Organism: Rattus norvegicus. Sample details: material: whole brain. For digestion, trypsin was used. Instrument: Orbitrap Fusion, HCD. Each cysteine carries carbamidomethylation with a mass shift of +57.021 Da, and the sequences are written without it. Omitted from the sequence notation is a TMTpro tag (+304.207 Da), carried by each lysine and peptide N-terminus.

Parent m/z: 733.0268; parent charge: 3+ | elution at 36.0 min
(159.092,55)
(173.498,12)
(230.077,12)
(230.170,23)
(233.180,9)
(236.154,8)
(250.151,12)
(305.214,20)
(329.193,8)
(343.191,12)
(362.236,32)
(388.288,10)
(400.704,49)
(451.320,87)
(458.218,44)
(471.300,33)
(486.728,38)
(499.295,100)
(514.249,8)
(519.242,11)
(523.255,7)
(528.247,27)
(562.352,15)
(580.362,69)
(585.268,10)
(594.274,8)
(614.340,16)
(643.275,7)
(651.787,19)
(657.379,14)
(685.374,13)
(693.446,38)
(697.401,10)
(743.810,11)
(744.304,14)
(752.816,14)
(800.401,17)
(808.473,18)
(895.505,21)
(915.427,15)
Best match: GHWDDGTNDSDLEK (secure, 99%)
Mods: only the fixed ones
Theoretical neutral mass: 2196.0580 Da
Intensity explained: 87%
Backbone bonds with an ion: 12 of 13
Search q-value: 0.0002
Residues whose order the peaks leave open: T7-N8
Fragment ions:
159.092  immonium W
230.077  int ND
250.151  b2²⁺
305.214  tag ion
343.191  b3²⁺
362.236  b1
400.704  b4²⁺
451.320  y1
458.218  b5²⁺
471.300  a2
486.728  b6²⁺
499.295  b2
528.247  b7-H2O²⁺
562.352  y2-H2O
580.362  y2
585.268  b8-H2O²⁺
594.274  b8²⁺
643.275  b9-NH3²⁺
651.787  b9²⁺
657.379  a3
685.374  b3
693.446  y3
743.810  b11-H2O²⁺
744.304  b11-NH3²⁺
752.816  b11²⁺
800.401  b4
808.473  y4
895.505  y5
915.427  b5